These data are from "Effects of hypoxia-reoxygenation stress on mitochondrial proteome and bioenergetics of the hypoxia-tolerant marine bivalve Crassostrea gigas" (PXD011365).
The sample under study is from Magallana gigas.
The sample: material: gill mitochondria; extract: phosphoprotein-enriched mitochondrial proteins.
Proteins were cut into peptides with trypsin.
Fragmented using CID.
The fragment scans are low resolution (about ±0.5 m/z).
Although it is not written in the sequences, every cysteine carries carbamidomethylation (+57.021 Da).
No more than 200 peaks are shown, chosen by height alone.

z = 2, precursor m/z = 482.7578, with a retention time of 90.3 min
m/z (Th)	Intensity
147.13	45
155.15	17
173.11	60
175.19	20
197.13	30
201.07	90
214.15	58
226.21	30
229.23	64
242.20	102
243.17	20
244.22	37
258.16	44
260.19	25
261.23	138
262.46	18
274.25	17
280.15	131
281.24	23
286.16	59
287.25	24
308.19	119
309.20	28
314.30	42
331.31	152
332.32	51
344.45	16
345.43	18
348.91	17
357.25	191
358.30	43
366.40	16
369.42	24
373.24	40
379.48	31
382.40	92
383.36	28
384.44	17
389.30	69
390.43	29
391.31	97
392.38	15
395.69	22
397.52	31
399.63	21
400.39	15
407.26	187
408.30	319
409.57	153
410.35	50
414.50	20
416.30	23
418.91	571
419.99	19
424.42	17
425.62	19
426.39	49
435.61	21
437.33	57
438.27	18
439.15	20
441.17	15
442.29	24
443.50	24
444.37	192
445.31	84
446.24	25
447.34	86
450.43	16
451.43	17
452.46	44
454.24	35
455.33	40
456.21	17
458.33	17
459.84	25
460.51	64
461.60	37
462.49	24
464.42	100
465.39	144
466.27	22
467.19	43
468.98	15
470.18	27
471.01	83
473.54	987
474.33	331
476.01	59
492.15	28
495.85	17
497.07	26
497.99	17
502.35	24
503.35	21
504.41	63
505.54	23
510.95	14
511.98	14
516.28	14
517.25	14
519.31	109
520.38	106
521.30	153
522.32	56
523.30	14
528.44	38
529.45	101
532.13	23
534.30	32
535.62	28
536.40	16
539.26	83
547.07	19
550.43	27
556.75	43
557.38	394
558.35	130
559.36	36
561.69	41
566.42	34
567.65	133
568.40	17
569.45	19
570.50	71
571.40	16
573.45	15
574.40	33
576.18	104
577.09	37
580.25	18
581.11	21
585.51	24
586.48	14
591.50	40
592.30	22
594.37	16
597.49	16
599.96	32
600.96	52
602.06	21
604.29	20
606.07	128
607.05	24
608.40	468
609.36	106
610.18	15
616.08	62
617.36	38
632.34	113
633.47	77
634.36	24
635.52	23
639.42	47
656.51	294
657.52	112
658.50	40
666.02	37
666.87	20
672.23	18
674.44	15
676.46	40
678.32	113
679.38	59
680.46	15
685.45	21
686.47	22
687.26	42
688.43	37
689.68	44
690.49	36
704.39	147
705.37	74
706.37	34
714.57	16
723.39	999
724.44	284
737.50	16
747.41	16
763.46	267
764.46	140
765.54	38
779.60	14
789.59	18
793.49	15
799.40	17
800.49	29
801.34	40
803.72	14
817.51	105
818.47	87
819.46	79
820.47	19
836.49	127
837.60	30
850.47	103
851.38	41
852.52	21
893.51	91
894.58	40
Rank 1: AGIDSLFNK
Chance of being right: 0.99
Modified residues: none
Formula: C43H69N11O14
Precursor mass error: -1.6 ppm
Matched intensity: 42%
Bond coverage: 8 of 8
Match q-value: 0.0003
Order taken from the database: none
Fragment matches: {"723.39": "y6", "473.54": "prec-H2O++", "418.91": "y7++", "608.40": "y5", "557.38": "b6", "408.30": "y3", "724.44": "y6 M+1", "444.37": "b5", "357.25": "b4", "521.30": "y4", "704.39": "b7", "261.23": "y2", "558.35": "b6 M+1", "836.49": "y7", "609.36": "y5 M+1", "242.20": "b3", "893.51": "y8", "447.34": "y8++", "539.26": "b6-H2O", "522.32": "y4 M+1", "147.13": "y1", "358.30": "b4 M+1", "894.58": "y8 M+1", "244.22": "y2-NH3", "837.60": "y7 M+1", "800.49": "b8-H2O"}